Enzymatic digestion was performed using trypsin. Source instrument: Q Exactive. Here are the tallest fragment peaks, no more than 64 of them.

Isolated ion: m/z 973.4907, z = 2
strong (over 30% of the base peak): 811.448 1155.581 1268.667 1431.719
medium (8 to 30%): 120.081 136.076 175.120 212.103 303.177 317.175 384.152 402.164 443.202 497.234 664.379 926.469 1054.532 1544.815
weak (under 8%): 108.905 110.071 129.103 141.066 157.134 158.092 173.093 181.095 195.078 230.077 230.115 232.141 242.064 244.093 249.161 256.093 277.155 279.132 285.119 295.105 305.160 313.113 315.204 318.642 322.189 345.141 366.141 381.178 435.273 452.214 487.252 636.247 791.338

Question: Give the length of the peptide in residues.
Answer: It has 18 residues.

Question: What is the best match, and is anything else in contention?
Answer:
#1 GDGTALYITQDFGTAIFR [confident, 99%]

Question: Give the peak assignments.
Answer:
  175.12 y1+
  322.19 y2+
  435.27 y3+
  664.38 y6+
  811.45 y7+
  926.47 y8+
  1054.53 y9+
  1155.58 y10+
  1268.67 y11+
  1431.72 y12+
  1544.82 y13+
  230.08 b3+
  402.16 b5+
  158.09 y1-NH3+
  305.16 y2-NH3+
  313.11 b4-H2O+
  384.15 b5-H2O+
  497.23 b6-H2O+
  173.09 int. TA
  212.10 int. TQ-H2O
  230.12 int. TQ
  244.09 int. QD
  249.16 int. LY-CO
  277.16 int. LY
  345.14 int. TQD
  120.08 Imm-F
  136.08 Imm-Y

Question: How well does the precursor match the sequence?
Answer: Calculated m/z 973.4863 implies an error of +4.5 ppm.

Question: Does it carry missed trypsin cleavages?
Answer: Missed cleavages: none.